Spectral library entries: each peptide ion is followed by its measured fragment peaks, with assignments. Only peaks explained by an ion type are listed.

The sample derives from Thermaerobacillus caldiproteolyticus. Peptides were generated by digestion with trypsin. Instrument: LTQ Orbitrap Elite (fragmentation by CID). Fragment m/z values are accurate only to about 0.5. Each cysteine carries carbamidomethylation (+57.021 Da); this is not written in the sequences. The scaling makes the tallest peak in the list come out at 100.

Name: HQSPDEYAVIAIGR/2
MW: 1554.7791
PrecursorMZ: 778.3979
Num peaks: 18
249.2 16 b2-NH3
266.0 22 b2
353.1 13 b3
416.2 21 y4
529.4 16 y5
565.3 16 b5
602.6 8 y11++
699.5 10 y7
709.9 11 y13++
769.7 100 p-H2O++
862.5 18 y8
863.5 9 y8 iso1
991.5 24 y9
992.6 14 y9 iso1
1203.6 64 y11
1204.6 58 y11 iso1
1290.6 98 y12
1291.6 73 y12 iso1
Estimated probability: 0.99

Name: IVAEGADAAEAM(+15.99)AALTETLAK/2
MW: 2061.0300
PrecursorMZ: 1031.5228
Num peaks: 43
561.3 15 y5
656.5 13 b7
662.3 52 y6
663.4 18 y6 iso1
709.3 16 b8-H2O
727.3 23 b8
775.4 63 y7
798.3 19 b9
799.3 10 b9 iso1
825.6 18 y17++
846.6 48 y8
847.6 10 y8 iso1
889.9 11 y18++
917.7 36 y9
918.6 18 y9 iso1
925.4 11 y19++
927.4 32 b10
928.5 11 b10 iso1
998.4 21 b11
999.5 12 b11 iso1
1064.7 43 y10
1065.7 22 y10 iso1
1118.7 10 y11-NH3
1127.6 10 b12-H2O
1135.6 100 y11
1136.8 50 y11 iso1
1145.7 17 b12
1146.5 10 b12 iso1
1216.6 18 b13
1217.7 13 b13 iso1
1264.6 100 y12
1265.8 52 y12 iso1
1287.5 29 b14
1288.7 10 b14 iso1
1335.6 95 y13
1336.7 64 y13 iso1
1400.8 40 b15
1401.7 25 b15 iso1
1406.9 31 y14
1521.9 32 y15
1523.0 17 y15 iso1
1649.9 12 y17
1731.8 10 b18
Estimated probability: 0.99